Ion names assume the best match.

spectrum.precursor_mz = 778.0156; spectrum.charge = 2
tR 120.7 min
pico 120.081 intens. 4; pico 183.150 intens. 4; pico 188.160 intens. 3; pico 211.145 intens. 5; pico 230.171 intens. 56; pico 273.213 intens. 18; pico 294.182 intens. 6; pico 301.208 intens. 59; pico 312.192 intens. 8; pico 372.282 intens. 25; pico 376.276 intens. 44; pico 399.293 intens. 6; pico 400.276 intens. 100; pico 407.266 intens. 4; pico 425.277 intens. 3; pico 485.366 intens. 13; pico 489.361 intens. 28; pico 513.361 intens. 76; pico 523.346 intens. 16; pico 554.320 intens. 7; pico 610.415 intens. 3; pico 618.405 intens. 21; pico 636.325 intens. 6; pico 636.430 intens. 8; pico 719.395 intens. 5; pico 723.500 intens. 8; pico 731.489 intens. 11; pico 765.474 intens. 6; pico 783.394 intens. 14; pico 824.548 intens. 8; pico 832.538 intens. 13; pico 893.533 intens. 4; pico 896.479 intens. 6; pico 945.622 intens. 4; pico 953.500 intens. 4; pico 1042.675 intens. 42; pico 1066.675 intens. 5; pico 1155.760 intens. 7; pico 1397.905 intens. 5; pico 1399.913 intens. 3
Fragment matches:
  376.276 y1
  489.361 y2
  618.405 y3
  731.489 y4
  832.538 y5
  945.622 y6
  1042.675 y7
  1155.760 y8
  301.208 b1
  400.276 b2
  513.361 b3
  610.415 b4
  723.500 b5
  824.548 b6
  1066.675 b8
  273.213 a1
  372.282 a2
  485.366 a3
  183.150 internal-LP-CO
  211.145 internal-LP
  294.182 internal-PLT-H2O
  312.192 internal-PLT
  425.277 internal-LPLT
  554.320 internal-PLTIE
  230.171 tag ion
Interpretation: (+229.16)-AVLPLTIELK(+229.16) (confident)
PTMs: a TMT 6/10/11-plex tag on the N-terminus and a TMT 6/10/11-plex tag on K10; Calculated monoisotopic mass: 1554.0162 Da; Intensity explained: 86%; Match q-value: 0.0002; Taxon: Drosophila melanogaster; Neutral mass: 1554.017 Da
Probable co-eluting peptide: (+229.16)-M(+15.99)SATFIGNSTAIQELFK(+229.16) (3+), giving y2 523.346, b4 636.325, y3 636.430, y4 765.474, b5 783.394, y5 893.533, b6 896.479, b7 953.500

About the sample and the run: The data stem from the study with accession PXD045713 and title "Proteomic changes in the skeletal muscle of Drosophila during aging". Species: Drosophila melanogaster. Recorded for this sample: run type: fraction series; strain: w1118; material: thorax (skeletal muscle), male; mixed conditions: age 1 week and 8 weeks; fraction: 11. The digest was prepared with trypsin. Acquisition: HCD on Orbitrap Fusion.